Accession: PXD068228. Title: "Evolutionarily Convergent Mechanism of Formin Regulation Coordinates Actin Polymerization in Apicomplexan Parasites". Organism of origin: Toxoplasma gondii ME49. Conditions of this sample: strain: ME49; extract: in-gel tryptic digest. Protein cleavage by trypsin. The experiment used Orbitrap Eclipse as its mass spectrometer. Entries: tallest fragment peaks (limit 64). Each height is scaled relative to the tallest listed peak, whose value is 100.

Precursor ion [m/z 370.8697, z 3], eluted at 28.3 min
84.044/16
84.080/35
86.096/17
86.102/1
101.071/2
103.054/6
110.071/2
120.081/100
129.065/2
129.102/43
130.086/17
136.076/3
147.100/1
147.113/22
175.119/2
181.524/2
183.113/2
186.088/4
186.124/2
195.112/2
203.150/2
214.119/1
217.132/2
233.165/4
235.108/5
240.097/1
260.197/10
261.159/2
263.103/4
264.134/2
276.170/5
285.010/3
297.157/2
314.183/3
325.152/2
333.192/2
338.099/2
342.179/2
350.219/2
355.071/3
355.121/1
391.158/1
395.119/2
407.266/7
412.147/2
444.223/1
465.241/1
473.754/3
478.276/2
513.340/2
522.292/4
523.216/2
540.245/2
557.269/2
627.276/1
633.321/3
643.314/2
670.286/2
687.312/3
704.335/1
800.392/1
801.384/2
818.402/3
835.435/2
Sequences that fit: {"FKGQQDFLK": 0.99}
Modifications: none
Molecular formula: C52H79N13O14
Error: +0.3 ppm
Bond coverage: 6 of 8
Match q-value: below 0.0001
Protein's organism: Toxoplasma gondii
Measured neutral mass: 1109.587 Da
Ion assignments: 84.04 Imm-Q-NH3; 84.08 Imm-K-NH3; 86.10 Imm-L/I; 101.07 Imm-Q; 120.08 Imm-F; 129.10 y1-H2O; 130.09 y1-NH3; 147.11 y1; 186.09 internal GQ; 186.12 internal KG; 233.17 internal FL-CO; 235.11 internal DF-CO; 260.20 y2; 261.16 internal FL; 263.10 internal DF; 276.17 b2; 314.18 internal KGQ; 333.19 b3; 391.16 internal QDF; 407.27 y3; 444.22 b4-NH3; 473.75 y8-NH3^2; 522.29 y4; 633.32 y5-NH3; 687.31 b6-NH3; 704.34 b6; 818.40 y7-NH3; 835.44 y7